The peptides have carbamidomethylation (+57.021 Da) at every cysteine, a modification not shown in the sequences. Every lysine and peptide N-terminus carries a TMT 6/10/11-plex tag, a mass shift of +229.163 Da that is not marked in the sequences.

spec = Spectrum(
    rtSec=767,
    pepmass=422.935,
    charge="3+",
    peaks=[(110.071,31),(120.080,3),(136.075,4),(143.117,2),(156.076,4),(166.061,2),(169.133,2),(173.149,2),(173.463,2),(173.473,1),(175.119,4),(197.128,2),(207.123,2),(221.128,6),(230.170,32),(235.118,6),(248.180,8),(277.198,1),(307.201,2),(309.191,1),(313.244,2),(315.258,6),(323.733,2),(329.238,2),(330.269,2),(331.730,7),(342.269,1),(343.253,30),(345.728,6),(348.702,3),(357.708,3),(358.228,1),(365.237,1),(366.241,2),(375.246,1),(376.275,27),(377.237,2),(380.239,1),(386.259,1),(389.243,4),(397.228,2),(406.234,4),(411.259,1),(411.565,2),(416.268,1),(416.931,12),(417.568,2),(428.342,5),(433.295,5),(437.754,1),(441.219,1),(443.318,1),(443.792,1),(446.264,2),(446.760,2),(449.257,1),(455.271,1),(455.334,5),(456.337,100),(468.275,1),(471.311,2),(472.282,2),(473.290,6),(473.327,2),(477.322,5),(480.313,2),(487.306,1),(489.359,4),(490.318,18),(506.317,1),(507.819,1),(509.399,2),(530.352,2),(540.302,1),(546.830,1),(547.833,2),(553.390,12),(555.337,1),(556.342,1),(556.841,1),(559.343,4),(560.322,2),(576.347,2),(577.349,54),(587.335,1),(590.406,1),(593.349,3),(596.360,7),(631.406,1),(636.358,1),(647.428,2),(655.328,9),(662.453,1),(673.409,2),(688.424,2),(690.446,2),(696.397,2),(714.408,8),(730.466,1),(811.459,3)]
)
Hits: {"LLPHSNK": "high"}
Modified residues: only the fixed ones
Chemical formula: C52[13C]8H101N13[15N]2O14
Calculated monoisotopic mass: 1265.7862 Da
Intensity explained: 70%
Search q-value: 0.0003
Source protein: Mannosyltransferase (CTHT_0036170, G0S7A6)
Location: 110-116
Assigned peaks:
110.071	Imm-H
207.123	internal PH-CO
230.170	cleaved tag
235.118	internal PH
315.258	a1
343.253	b1
345.728	b4(2+)
348.702	y4-H2O(2+)
357.708	y4(2+)
376.275	y1
380.239	b5-H2O(2+)
389.243	b5(2+)
397.228	y5-H2O(2+)
406.234	y5(2+)
416.931	precursor-H2O(3+)
428.342	a2
437.754	b6-NH3(2+)
446.264	b6(2+)
456.337	b2
473.290	y2-NH3
490.318	y2
553.390	b3
559.343	y3-H2O
560.322	y3-NH3
577.349	y3
662.453	a4
690.446	b4
696.397	y4-H2O
714.408	y4
811.459	y5

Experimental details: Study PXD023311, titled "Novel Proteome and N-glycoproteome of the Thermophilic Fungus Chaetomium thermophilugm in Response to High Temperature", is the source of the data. The sample was taken from Thermochaetoides thermophila. Sample conditions: strain: CGMCC 3.17990; material: mycelium; medium: CCM medium; time: 3 days growth; temperature: 30, 50 and 55 °C mixed in one TMT set; fraction: 6. Proteins were cut into peptides with trypsin. Fragmentation was carried out by HCD, with Q Exactive Plus as the instrument.